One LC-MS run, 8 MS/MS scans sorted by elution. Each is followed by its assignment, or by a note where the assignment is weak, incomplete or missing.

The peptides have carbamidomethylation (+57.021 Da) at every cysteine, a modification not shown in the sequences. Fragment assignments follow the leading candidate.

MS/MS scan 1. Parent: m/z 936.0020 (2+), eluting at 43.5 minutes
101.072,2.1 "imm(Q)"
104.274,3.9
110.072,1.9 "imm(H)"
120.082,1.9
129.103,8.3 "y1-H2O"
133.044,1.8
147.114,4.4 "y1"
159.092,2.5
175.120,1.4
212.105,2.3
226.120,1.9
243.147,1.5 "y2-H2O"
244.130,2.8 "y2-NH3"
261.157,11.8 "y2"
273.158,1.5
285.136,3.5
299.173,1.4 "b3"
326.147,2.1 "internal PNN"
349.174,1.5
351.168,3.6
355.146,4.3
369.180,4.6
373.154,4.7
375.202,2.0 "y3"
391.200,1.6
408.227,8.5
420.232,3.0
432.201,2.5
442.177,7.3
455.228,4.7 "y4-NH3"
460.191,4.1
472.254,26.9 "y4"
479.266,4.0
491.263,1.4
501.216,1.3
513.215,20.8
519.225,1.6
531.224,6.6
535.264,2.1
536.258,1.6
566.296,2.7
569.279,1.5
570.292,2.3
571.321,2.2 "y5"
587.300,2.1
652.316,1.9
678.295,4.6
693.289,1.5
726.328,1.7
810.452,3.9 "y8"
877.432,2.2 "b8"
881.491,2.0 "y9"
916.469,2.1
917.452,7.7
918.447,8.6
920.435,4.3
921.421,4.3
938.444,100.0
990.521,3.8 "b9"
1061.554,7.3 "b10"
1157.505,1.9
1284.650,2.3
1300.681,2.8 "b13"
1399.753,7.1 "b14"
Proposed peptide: GLQQQGQHLAPAAVPNNK
How sure: near certain, 99%
Other candidates: none found
Calculated monoisotopic mass: 1869.9809 Da; Precursor mass error: +4.5 ppm; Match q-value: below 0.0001; Species: Candida albicans; Neutral mass: 1869.989 Da

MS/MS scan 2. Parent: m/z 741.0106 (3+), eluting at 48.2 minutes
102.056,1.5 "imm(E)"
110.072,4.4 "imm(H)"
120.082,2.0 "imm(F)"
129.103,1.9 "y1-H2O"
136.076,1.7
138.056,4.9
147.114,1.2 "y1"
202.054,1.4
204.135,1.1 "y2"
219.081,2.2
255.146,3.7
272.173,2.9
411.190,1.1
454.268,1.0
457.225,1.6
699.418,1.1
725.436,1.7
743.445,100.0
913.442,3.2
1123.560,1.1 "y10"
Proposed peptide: FGTSHSSEQHPFSNAFQQGK
How sure: toss-up, 60%
Other candidates: none found
Neutral mass: 2220.010 Da

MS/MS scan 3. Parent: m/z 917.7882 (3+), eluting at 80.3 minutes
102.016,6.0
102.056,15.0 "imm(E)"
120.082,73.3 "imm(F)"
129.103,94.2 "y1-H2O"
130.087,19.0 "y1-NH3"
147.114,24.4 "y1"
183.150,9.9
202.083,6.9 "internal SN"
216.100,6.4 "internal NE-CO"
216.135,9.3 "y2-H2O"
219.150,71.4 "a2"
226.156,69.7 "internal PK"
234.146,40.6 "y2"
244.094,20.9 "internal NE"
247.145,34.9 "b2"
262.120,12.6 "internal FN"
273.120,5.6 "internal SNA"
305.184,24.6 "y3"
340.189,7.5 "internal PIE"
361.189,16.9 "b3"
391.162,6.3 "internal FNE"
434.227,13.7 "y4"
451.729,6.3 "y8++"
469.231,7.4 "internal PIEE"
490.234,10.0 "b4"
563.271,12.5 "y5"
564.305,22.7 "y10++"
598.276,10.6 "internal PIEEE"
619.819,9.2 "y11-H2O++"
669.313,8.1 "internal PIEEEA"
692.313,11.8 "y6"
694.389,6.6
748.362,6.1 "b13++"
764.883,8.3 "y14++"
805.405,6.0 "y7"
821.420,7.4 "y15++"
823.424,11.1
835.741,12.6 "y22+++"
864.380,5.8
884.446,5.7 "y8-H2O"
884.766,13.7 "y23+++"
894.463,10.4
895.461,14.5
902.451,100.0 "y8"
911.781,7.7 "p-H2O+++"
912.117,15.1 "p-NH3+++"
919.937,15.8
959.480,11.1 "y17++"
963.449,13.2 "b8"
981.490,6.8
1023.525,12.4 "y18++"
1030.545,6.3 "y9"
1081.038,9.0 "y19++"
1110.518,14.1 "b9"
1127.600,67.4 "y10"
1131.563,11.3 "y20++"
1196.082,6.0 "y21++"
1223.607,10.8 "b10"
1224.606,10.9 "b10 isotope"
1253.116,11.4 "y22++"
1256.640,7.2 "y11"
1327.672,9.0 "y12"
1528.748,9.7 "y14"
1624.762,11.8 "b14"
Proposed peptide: VFNETDKEFLSNAEPKPIEEEASK
How sure: near certain, 99%
Other candidates: none found
Calculated monoisotopic mass: 2750.3287 Da; Precursor mass error: +5.1 ppm; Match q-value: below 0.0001; Species: Candida albicans; Neutral mass: 2750.343 Da

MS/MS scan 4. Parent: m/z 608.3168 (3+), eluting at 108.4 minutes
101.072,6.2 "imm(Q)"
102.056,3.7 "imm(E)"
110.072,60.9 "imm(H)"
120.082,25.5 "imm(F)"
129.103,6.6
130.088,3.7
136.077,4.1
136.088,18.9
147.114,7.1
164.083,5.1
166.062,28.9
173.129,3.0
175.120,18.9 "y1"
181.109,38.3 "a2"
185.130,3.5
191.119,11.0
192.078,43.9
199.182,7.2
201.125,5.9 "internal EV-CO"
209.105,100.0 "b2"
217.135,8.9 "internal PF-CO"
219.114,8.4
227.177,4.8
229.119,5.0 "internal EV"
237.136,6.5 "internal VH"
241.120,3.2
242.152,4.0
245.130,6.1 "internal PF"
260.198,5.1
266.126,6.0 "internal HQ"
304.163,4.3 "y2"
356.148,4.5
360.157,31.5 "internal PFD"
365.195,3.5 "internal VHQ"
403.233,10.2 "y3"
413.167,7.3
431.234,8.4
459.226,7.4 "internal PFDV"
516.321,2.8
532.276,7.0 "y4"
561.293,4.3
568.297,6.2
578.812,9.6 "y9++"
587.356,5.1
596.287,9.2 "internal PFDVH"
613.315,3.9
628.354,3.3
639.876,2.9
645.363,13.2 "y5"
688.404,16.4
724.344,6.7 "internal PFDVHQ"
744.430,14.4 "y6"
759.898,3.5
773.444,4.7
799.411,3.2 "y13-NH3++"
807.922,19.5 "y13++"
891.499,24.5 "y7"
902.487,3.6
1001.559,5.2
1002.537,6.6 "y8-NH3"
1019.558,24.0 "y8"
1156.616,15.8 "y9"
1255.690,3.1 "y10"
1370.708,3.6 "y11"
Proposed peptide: AHPFDVHQFVLEVER
How sure: near certain, 99%
Other candidates: none found
Calculated monoisotopic mass: 1821.9162 Da; Precursor mass error: +6.8 ppm; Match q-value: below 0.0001; Species: Candida albicans; Neutral mass: 1821.929 Da

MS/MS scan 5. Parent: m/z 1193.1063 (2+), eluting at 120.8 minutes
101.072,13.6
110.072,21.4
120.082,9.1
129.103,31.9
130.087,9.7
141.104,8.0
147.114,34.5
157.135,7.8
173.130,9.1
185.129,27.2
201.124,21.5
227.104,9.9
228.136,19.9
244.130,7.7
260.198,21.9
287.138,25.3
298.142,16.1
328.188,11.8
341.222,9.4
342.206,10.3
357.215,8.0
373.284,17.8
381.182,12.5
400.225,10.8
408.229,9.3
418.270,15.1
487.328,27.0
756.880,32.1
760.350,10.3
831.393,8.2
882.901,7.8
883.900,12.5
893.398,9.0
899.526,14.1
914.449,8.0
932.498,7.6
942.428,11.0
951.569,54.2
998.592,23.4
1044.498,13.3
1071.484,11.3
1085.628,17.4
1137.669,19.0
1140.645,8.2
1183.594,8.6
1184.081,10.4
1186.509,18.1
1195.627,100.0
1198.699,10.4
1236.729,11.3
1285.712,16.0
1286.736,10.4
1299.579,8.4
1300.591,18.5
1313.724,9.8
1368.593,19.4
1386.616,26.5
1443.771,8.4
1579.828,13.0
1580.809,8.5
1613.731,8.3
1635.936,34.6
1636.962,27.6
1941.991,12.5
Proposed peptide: unknown
Neutral mass: 2384.198 Da

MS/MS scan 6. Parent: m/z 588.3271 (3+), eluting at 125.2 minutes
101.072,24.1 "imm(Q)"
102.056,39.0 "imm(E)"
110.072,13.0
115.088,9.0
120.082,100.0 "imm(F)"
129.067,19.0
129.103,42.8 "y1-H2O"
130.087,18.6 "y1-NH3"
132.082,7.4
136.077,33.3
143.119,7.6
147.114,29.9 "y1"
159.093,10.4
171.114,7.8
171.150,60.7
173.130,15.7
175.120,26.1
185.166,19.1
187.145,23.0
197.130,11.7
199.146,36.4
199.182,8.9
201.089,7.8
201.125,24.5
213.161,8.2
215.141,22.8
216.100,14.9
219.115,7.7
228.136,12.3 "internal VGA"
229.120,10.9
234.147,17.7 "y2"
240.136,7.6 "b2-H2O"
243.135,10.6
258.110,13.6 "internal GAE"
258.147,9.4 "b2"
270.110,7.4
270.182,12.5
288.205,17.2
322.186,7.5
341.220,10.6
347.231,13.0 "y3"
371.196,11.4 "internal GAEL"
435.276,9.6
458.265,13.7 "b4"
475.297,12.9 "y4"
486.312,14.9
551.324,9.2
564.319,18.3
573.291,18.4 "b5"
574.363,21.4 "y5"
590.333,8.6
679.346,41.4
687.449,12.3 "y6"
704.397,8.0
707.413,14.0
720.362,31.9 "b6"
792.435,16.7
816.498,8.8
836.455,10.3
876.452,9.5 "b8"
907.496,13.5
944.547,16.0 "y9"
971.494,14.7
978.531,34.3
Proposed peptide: KESLDFVGAELVQLSK
How sure: near certain, 99%
Other candidates: none found
Calculated monoisotopic mass: 1761.9513 Da; Precursor mass error: +4.6 ppm; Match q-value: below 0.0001; Species: Candida albicans; Neutral mass: 1761.959 Da
Likely interfering peptide: VVAAEGVGSLFK/2 at m/z 588.84, with 199.146 = b2; 270.182 = b3; 341.220 = b4; 551.324 = y5; 707.413 = y7; 836.455 = y8; 907.496 = y9; 978.531 = y10

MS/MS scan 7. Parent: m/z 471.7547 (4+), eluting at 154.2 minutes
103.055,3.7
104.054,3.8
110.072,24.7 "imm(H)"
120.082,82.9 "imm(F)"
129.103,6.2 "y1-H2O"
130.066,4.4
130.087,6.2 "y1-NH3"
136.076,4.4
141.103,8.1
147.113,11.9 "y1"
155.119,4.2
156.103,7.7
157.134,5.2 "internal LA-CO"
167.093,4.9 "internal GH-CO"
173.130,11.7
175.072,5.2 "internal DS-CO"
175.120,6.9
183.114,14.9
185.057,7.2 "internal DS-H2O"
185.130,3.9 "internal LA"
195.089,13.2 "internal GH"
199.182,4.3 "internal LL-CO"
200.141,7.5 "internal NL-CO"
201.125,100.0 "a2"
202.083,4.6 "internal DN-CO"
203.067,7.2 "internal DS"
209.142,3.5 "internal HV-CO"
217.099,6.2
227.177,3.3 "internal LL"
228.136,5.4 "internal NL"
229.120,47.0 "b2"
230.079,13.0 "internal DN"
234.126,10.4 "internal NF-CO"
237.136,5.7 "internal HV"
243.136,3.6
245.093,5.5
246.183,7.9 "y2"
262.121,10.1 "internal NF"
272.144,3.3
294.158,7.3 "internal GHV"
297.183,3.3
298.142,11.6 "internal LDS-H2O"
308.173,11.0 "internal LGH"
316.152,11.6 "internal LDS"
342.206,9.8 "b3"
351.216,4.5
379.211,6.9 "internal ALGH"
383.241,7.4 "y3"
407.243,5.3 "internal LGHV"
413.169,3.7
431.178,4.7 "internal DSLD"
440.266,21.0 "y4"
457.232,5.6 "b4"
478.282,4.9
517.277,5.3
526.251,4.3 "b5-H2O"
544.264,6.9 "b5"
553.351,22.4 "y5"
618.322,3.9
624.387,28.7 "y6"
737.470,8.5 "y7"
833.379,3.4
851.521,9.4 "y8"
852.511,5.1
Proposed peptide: DLLDSLDNFNLALGHVK
How sure: near certain, 99%
Other candidates: none found
Calculated monoisotopic mass: 1882.9789 Da; Precursor mass error: +5.7 ppm; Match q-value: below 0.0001; Species: Candida albicans; Neutral mass: 1882.990 Da

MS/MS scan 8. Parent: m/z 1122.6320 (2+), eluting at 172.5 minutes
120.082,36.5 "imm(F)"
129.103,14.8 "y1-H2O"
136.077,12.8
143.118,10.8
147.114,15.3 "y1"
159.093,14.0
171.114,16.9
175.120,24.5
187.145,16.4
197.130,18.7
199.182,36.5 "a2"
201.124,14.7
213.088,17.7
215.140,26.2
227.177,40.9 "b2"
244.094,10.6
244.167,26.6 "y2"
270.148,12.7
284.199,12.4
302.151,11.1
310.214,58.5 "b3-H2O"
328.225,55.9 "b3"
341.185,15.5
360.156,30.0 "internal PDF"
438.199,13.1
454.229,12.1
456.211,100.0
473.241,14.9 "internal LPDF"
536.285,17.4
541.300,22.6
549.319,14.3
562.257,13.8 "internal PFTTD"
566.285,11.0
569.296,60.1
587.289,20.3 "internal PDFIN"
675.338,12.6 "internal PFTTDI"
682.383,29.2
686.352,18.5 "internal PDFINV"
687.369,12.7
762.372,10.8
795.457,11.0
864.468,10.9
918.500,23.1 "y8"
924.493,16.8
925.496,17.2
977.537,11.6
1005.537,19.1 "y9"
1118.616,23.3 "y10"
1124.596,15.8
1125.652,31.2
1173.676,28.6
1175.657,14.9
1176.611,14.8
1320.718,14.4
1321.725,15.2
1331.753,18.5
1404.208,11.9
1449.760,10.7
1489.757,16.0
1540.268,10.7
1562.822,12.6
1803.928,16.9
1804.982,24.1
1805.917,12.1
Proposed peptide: IITLPDFINVLSPFTTDIPK
How sure: likely, 80%
Other candidates: none found
Neutral mass: 2243.249 Da

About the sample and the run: The sample derives from Candida albicans. Sample details: material: isolated mitochondria; extract: FASP trypsin digest. Digest: trypsin. The instrument in this experiment was LTQ Orbitrap Elite; ions were fragmented by HCD.